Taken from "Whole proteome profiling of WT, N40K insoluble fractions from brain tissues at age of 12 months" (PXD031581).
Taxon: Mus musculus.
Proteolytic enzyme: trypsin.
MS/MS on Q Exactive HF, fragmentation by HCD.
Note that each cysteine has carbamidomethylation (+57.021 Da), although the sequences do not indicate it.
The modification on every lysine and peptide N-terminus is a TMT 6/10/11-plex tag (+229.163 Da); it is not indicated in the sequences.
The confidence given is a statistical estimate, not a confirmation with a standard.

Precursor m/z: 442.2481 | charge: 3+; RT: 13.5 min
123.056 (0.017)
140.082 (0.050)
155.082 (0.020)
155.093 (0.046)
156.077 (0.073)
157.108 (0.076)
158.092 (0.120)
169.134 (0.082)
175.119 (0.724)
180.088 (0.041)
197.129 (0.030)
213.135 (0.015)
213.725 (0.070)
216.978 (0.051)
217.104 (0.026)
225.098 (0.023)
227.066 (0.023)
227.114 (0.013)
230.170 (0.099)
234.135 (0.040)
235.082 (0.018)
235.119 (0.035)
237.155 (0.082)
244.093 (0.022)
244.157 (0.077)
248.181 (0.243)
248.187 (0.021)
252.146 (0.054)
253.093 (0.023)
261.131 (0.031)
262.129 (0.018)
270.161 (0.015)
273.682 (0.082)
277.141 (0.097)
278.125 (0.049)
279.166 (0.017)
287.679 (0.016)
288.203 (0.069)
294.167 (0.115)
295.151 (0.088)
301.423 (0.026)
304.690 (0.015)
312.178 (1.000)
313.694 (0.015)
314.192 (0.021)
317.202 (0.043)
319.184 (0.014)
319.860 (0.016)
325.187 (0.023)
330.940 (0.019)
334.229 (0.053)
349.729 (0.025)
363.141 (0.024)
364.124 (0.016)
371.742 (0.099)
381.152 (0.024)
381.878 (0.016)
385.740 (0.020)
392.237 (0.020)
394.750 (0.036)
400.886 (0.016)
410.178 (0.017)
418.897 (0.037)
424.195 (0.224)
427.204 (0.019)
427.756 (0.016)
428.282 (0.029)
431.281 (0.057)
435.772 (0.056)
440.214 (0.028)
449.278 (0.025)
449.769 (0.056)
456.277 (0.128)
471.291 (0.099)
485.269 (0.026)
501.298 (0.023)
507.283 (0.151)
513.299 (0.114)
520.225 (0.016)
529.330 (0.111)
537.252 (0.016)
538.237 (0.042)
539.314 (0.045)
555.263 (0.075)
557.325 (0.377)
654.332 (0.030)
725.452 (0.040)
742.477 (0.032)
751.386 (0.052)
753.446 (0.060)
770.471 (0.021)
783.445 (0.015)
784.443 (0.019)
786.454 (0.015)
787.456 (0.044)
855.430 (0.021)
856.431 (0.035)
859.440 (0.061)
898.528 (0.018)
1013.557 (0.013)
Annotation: 175.119 is y_1 +R, 312.178 is y_2 +H, 427.204 is y_3 +D, 555.263 is y_4 +Q, 654.332 is y_5 +V, 751.386 is y_6 +P, 317.202 is b_1 +S, 237.155 is b_2^2 +R, 287.679 is b_3^2 +T, 770.471 is b_5 +PV, 385.740 is b_5^2, 898.528 is b_6 +Q, 449.769 is b_6^2, 1013.557 is b_7 +D, 507.283 is b_7^2, 157.108 is y_1-18, 158.092 is y_1-17, 294.167 is y_2-18, 295.151 is y_2-17, 410.178 is y_3-17, 537.252 is y_4-18, 538.237 is y_4-17, 456.277 is b_2-17, 557.325 is b_3-17, 279.166 is b_3-17^2, 753.446 is b_5-17, 742.477 is a_5, 169.134 is int. PV-28, 197.129 is int. PV, 225.098 is int. DH-28, 244.093 is int. QD, 253.093 is int. DH, 325.187 is int. PVQ, 381.152 is int. QDH, 440.214 is int. PVQD, 230.170 is intact tag
Possible identities:
  SRTPVQDHR (confidence 99%)
Modifications: only the fixed ones
Calculated mass: 1323.7210 Da
Error: +1.1 ppm
Matched intensity: 57%
Bond coverage: 8 of 8
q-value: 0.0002
Source protein: Microtubule-associated protein 1B (Map1b, P14873)
Species: Mus musculus
Neutral mass: 1323.722 Da
Stretches of unproven order: none